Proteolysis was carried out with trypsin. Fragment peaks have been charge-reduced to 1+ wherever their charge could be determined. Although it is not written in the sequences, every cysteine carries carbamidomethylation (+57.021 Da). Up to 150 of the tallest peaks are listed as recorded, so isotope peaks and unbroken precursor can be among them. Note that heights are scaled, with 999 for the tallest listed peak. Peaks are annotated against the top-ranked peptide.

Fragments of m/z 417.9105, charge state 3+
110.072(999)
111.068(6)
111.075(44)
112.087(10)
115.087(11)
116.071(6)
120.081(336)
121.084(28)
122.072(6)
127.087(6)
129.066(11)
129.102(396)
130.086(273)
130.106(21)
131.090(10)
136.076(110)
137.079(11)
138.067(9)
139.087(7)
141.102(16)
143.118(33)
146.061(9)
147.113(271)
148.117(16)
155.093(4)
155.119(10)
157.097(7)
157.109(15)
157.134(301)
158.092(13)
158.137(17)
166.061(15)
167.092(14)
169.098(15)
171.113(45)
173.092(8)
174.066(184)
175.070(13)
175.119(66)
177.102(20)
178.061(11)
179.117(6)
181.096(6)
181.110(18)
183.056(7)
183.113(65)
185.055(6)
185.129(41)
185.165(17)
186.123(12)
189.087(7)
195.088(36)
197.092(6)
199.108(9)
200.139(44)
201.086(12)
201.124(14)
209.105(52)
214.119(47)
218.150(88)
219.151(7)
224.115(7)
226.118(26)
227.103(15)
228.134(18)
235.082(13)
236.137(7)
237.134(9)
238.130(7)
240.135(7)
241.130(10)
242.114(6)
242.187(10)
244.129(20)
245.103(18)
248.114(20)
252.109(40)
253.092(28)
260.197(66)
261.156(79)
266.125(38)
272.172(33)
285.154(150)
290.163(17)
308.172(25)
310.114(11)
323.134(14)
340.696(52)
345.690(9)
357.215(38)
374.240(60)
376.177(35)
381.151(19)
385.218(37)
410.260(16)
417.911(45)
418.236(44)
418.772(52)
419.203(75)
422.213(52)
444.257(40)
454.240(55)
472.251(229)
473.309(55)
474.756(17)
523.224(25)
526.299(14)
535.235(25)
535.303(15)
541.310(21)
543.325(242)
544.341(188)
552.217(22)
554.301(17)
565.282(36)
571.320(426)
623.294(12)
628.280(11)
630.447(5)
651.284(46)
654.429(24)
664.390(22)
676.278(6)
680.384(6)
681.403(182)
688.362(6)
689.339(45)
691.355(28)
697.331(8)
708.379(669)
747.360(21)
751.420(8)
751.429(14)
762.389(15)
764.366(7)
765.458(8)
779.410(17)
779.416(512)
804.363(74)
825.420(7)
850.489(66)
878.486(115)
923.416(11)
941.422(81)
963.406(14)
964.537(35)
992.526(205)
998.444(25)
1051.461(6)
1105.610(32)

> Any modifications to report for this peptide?
Negative.

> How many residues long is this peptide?
11 residues in total.

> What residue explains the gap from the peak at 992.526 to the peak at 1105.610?
The match is leucine or isoleucine (L/I): gap 113.084, residue mass 113.084.

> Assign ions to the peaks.
147.113 y1
260.197 y2
374.240 y3
473.309 y4
544.341 y5
681.403 y6
385.218 b3
472.251 b4
571.320 b5
708.379 b6
779.416 b7
878.486 b8
992.526 b9
1105.610 b10
129.102 y1-H2O
130.086 y1-NH3
242.187 y2-H2O
357.215 y3-NH3
454.240 b4-H2O
691.355 b6-NH3
345.690 b6-H2O^2
762.389 b7-NH3
444.257 a4
543.325 a5
680.384 a6
751.420 a7
850.489 a8
964.537 a9
417.911 precursor^3
143.118 AV-CO internal
171.113 AV internal
181.110 HA-CO internal
186.123 VN-CO internal
200.139 NL-CO internal
209.105 HA internal
214.119 VN internal
228.134 NL internal
237.134 VH internal
285.154 AVN internal
308.172 VHA internal
422.213 HAVN internal
110.072 Imm-H
112.087 Imm-R-NH3
111.075 Imm-H+i
130.106 y1-H2O+i
131.090 y1-NH3+i
148.117 y1+i

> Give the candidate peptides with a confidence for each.
REVSVHAVNLK (high)

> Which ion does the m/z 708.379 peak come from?
m/z 708.379 is labelled b6, which refers to the first 6 residues (REVSVH), charge 1+.